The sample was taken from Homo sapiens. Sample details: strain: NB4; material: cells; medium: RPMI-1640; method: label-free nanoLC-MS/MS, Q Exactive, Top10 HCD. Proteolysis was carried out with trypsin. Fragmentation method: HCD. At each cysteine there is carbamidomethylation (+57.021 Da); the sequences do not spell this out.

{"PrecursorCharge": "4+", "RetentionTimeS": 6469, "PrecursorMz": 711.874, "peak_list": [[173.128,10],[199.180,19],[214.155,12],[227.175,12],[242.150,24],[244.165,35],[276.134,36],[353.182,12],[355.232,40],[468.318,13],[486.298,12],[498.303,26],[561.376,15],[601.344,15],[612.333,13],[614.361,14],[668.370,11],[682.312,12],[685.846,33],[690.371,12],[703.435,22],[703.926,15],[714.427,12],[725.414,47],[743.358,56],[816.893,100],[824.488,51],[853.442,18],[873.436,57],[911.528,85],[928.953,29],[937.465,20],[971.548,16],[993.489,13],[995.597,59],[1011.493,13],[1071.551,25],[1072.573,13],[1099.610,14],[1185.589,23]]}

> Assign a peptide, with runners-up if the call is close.
LLQLQEVFQLFDNANCPSLQNKPK (0.99)

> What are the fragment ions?
244.17 y2, 486.30 y4, 614.36 y5, 911.53 y8, 1071.55 y9, 1185.59 y10, 685.85 y12(2+), 743.36 y13(2+), 816.89 y14(2+), 873.44 y15(2+), 937.47 y16(2+), 227.18 b2, 355.23 b3, 468.32 b4, 725.41 b6, 824.49 b7, 971.55 b8, 1099.61 b9, 928.95 y16-NH3(2+), 199.18 a2, 214.16 internal LQ-CO, 242.15 internal LQ, 276.13 internal FQ, 668.37 internal PSLQNK